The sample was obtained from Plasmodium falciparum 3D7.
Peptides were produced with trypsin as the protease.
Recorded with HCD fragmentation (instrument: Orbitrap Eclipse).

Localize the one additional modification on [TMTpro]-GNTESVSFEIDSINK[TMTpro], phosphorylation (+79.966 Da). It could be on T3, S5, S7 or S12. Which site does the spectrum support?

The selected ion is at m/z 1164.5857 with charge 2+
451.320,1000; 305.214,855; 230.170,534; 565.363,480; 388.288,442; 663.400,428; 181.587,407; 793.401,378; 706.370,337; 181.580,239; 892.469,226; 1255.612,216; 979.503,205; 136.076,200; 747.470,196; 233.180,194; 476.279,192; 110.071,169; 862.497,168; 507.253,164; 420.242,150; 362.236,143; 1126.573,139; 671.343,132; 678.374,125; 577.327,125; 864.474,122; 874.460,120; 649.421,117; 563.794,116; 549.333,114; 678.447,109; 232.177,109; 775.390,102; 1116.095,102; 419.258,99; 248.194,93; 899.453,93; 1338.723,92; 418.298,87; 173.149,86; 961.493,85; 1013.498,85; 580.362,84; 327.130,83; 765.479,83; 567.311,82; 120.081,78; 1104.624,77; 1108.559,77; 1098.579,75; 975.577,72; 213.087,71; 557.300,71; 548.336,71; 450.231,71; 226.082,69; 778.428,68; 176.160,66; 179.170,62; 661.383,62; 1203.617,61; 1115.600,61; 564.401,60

Modification at S12 explains b7 at 979.503, b8 at 1126.573 and b9 at 1255.612; modification at S7 does not. The fragment evidence, b5 at 793.401, b6 at 892.469 and b9 at 1255.612, agrees with S12 but not with S5. A fit to b4 at 706.370, b5 at 793.401 and b6 at 892.469 is obtained with S12 and not with T3. The site is S12, that is, [TMTpro]-GNTESVSFEIDS[Phospho]INK[TMTpro].

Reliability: almost certain
Identified fragments: y1 at 451.320, y2 at 565.363, y3 at 678.447, b1 at 362.236, b2 at 476.279, b3 at 577.327, b4 at 706.370, b5 at 793.401, b6 at 892.469, b7 at 979.503, b8 at 1126.573, b9 at 1255.612, y2-NH3 at 548.336, y4-H3PO4 at 747.470, y5-H3PO4 at 862.497, y6-H3PO4 at 975.577, y7-H3PO4 at 1104.624, y9-H3PO4 at 1338.723, b5-H2O at 775.390, b6-H2O at 874.460, b7-H2O at 961.493, b8-H2O at 1108.559, a3 at 549.333, a4 at 678.374, a6 at 864.474, a8 at 1098.579, p-H3PO4++ at 1115.600, immonium F at 120.081, tag ion at 305.214, p-H3PO4++ 13C at 1116.095